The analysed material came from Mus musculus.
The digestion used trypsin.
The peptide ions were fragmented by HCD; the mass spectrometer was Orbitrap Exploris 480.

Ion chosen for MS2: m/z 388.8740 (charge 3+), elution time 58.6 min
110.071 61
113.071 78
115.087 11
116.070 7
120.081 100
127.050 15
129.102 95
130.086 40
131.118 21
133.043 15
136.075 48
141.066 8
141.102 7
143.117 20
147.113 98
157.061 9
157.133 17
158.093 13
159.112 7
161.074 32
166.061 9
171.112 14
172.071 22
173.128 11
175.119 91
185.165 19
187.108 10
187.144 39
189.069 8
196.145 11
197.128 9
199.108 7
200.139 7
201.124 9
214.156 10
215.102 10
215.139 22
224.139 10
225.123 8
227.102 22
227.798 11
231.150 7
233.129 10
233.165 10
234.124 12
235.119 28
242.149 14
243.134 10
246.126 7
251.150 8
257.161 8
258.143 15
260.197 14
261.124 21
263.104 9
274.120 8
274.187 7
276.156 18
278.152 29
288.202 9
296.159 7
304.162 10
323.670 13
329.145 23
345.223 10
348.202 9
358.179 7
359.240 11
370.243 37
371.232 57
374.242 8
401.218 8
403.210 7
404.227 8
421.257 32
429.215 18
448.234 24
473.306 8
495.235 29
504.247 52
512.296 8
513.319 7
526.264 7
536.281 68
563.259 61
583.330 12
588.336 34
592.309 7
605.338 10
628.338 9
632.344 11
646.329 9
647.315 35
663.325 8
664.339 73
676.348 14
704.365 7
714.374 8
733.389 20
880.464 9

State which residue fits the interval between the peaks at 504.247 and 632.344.
The interval measures 128.097 and matches lysine (K), residue mass 128.095.

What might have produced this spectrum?
- LGNFTKPEMK [0.99]

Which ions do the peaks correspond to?
120.081  immonium F
129.102  y1-18
130.086  y1-17
143.117  a2
147.113  y1
171.112  b2
257.161  a3
261.124  y2-17
278.152  y2
504.247  y4
526.264  y9^2+
632.344  y5
733.389  y6
880.464  y7

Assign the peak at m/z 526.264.
The ion observed at m/z 526.264 is y9^2+. It represents the last 9 residues (GNFTKPEMK), charge 2+.

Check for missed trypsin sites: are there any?
Zero.

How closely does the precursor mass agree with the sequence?
From the calculated m/z, 388.8742, an error of -0.6 ppm follows.